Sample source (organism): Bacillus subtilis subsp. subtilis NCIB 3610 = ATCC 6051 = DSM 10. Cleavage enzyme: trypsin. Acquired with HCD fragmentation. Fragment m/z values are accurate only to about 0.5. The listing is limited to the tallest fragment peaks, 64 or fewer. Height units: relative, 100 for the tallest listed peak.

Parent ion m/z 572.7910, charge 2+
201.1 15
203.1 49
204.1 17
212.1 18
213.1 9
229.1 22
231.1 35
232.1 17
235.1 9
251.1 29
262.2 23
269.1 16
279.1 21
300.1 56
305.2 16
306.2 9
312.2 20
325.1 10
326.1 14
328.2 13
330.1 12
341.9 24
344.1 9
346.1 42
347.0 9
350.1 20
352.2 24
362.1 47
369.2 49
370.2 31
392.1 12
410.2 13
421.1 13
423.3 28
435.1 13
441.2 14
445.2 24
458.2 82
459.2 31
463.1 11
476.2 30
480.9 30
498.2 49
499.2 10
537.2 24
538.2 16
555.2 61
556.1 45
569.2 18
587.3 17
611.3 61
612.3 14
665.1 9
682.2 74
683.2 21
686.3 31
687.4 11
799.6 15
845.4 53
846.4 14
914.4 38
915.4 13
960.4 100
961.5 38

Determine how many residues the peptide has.
Length: 10 residues.

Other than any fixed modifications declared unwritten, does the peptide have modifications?
No, none to report.

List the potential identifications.
TEDIVEPVDK
Probability: 99%
Not ruled out: -

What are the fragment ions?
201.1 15 unassigned
203.1 49 a2
204.1 17 unassigned
212.1 18 unassigned
213.1 9 unassigned
229.1 22 unassigned
231.1 35 b2
232.1 17 unassigned
235.1 9 unassigned
251.1 29 unassigned
262.2 23 y2
269.1 16 unassigned
279.1 21 unassigned
300.1 56 unassigned
305.2 16 unassigned
306.2 9 unassigned
312.2 20 unassigned
325.1 10 unassigned
326.1 14 unassigned
328.2 13 b3-H2O
330.1 12 unassigned
341.9 24 unassigned
344.1 9 y3-NH3 or y6^2+
346.1 42 b3
347.0 9 unassigned
350.1 20 unassigned
352.2 24 unassigned
362.1 47 unassigned
369.2 49 unassigned
370.2 31 unassigned
392.1 12 unassigned
410.2 13 unassigned
421.1 13 unassigned
423.3 28 unassigned
435.1 13 unassigned
441.2 14 b4-H2O or y4-NH3
445.2 24 unassigned
458.2 82 y4
459.2 31 unassigned
463.1 11 unassigned
476.2 30 unassigned
480.9 30 unassigned
498.2 49 unassigned
499.2 10 unassigned
537.2 24 unassigned
538.2 16 unassigned
555.2 61 unassigned
556.1 45 unassigned
569.2 18 y5-H2O
587.3 17 y5
611.3 61 unassigned
612.3 14 unassigned
665.1 9 unassigned
682.2 74 unassigned
683.2 21 unassigned
686.3 31 y6
687.4 11 y6 M+1
799.6 15 y7
845.4 53 unassigned
846.4 14 unassigned
914.4 38 y8
915.4 13 y8 M+1
960.4 100 unassigned
961.5 38 unassigned

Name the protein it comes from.
Flagellar M-ring protein (fliF, P23447), residues 282 to 291.

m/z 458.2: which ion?
Ion: y4. m/z: 458.2. Corresponds to the last 4 residues (PVDK), charge 1+.